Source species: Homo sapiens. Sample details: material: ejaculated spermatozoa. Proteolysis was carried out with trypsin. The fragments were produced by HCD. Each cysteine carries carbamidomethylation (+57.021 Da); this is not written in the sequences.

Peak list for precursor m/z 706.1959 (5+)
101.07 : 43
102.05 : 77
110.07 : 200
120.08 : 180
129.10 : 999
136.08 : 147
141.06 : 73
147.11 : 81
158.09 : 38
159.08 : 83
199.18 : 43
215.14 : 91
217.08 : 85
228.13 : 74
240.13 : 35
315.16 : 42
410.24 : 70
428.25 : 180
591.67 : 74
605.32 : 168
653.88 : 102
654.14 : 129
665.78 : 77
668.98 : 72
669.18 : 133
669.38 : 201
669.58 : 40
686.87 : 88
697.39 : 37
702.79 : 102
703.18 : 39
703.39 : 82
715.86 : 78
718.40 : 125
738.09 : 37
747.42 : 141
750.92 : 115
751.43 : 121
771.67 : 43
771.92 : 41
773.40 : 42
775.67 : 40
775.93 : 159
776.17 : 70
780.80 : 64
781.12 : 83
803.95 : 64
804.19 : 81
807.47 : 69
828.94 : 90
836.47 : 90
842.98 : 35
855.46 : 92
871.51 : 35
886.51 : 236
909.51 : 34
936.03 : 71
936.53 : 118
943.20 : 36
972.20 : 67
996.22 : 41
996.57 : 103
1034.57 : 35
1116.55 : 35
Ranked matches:
* GEKINASTDSLAKDLIVSALKLIQYHLTQQTK: 99%
Elemental formula: C156H264N42O50
Calculated monoisotopic mass: 3525.9406 Da
Bond coverage: 20 of 31
Source protein: A-kinase anchor protein 4 (AKAP4, Q5JQC9)
Measured neutral mass: 3525.943 Da
Annotation: y1 = 147.11, y5 = 605.32, y6 = 718.40, y7 = 855.46, y11++ = 686.87, y12++ = 750.92, y13++ = 807.47, y14++ = 842.98, y15++ = 886.51, y16++ = 936.03, y19+++ = 738.09, y20+++ = 780.80, y24+++ = 909.51, y25+++ = 943.20, y26+++ = 972.20, y30^5 = 668.98, b3 = 315.16, b4 = 428.25, b11 = 1116.55, b14++ = 715.86, b16++ = 828.94, y1-H2O = 129.10, b4-H2O = 410.24, a2 = 159.08, prec-NH3^5 = 702.79, imm Q = 101.07, imm E = 102.05, imm H = 110.07, imm Y = 136.08, y12++ isotope = 751.43, y16++ isotope = 936.53